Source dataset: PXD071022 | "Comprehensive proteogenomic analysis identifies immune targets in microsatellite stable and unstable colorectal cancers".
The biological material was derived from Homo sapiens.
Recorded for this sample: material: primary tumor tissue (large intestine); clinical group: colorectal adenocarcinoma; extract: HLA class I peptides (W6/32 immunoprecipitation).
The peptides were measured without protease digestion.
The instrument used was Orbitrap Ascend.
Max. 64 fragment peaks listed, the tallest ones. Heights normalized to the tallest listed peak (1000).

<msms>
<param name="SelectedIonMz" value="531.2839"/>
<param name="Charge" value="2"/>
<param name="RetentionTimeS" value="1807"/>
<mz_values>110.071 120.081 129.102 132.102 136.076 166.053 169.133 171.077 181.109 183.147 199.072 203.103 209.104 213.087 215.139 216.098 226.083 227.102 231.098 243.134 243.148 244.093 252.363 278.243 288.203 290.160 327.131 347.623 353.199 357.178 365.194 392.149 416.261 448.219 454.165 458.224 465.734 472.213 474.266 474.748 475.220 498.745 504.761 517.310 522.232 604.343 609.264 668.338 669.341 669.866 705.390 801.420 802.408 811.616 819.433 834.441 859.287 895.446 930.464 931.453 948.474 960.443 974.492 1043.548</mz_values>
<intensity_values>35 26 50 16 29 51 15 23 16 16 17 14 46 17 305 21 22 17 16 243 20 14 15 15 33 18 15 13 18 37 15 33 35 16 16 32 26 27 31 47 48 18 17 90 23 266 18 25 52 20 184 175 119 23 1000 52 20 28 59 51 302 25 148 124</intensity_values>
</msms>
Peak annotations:
132.102  y1 +L
288.203  y2 +R
416.261  y3 +Q
517.310  y4 +T
604.343  y5 +S
705.390  y6 +T
353.199  y6++
819.433  y7 +N
948.474  y8 +E
243.134  b2 +IE
357.178  b3 +N
458.224  b4 +T
930.464  b8
465.734  b8++
801.420  y7-H2O
802.408  y7-NH3
931.453  y8-NH3
215.139  a2
216.098  int. NT
226.083  int. EN-H2O
244.093  int. EN
Top candidate: IENTSTQRL
Probability: 99%
Formula: C43H76N14O17; Bond coverage: 8 of 8; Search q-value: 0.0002; From protein: Envoplakin (EVPL, Q92817); Taxon: Homo sapiens; Precursor neutral mass: 1060.553 Da